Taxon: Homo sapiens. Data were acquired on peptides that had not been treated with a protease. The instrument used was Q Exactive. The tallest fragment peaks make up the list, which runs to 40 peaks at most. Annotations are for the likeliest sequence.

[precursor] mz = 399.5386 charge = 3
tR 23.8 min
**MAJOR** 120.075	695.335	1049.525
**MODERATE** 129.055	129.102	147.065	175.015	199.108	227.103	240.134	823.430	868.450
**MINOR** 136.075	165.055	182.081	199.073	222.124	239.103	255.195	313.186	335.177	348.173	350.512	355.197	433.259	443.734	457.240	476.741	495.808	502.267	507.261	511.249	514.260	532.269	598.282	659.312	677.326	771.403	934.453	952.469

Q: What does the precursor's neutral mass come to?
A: Computed: 1195.594 Da. Method: (m/z − 1.00728) × 3.

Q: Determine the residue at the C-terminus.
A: The residue is tyrosine (Y).

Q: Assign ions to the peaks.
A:
* 182.081 = y1 +Y
* 239.103 = y2 +G
* 511.249 = y5 +KGS
* 598.282 = y6 +S
* 695.335 = y7 +P
* 348.173 = y7²⁺
* 823.430 = y8 +K
* 952.469 = y9 +E
* 476.741 = y9²⁺
* 1049.525 = y10 +P
* 350.512 = y10³⁺
* 502.267 = b4
* 677.326 = y7-H2O
* 199.108 = int PE-CO
* 227.103 = int PE
* 313.186 = int KPS
* 355.197 = int PEK
* 457.240 = int PSKGS
* 514.260 = int PSKGSG
* 136.075 = imm Y

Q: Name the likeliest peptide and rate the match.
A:
1. FPEKPSKGSGY, probability 0.99